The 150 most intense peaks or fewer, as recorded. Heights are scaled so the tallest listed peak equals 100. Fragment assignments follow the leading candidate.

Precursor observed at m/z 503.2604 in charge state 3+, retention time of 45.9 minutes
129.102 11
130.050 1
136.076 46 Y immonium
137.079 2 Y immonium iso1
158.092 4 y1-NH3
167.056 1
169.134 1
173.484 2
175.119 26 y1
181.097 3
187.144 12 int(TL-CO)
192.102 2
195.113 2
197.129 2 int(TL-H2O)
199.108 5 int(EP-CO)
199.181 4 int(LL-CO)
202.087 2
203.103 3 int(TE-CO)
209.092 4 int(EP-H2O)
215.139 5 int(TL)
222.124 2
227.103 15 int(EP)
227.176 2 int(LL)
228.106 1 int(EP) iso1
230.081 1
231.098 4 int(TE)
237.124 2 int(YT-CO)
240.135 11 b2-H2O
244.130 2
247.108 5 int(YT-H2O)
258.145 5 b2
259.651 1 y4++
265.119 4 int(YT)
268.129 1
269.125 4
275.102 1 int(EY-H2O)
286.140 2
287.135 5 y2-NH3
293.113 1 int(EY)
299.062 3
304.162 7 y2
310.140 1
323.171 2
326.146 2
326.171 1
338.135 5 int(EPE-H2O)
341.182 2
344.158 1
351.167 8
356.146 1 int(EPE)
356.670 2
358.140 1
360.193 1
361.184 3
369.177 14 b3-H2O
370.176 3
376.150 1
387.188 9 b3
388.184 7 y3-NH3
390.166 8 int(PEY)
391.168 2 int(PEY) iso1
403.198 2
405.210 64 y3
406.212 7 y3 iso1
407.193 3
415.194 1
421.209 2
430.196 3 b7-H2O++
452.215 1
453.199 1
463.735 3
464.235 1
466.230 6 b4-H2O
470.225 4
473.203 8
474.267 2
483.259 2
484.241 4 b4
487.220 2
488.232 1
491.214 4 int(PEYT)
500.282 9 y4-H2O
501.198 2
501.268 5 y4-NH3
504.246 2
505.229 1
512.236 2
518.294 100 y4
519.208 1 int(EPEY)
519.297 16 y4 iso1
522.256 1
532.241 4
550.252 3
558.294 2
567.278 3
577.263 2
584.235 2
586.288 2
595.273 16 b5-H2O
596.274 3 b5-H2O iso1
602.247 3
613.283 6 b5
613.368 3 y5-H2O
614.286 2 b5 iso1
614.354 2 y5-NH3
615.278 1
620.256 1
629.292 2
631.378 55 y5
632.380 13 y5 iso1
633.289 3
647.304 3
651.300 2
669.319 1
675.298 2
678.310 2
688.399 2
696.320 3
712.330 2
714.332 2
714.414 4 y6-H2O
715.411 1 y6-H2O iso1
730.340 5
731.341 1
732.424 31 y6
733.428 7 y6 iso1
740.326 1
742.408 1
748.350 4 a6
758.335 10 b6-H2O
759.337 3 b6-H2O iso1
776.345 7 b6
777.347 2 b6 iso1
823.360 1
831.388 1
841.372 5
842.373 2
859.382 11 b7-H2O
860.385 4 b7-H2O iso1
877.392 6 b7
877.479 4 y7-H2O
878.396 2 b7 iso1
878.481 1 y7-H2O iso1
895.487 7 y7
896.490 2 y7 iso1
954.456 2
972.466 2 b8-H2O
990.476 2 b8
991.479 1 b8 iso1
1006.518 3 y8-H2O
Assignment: EKEPEYTLLTER
Certainty: 0.99
Calculated monoisotopic mass: 1506.7566 Da
Precursor error: +1.8 ppm
Intensity explained: 78%
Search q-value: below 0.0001
From protein: Double-stranded RNA-binding protein Staufen homolog 1 (STAU1, O95793)
Protein positions: 300-311
Taxon: Homo sapiens
Neutral mass: 1506.759 Da
Residues the ladder does not order: E1-K2

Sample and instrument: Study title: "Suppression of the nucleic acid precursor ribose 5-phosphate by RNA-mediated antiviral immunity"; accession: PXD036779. The sample was taken from Homo sapiens. Sample details: strain: HEK293 (PKR suppressed); material: cells; time: 48 h after transfection; extract: GFP-Trap pull-down, tryptic digest. Peptides were produced with trypsin as the protease. Which instrument? Orbitrap Fusion.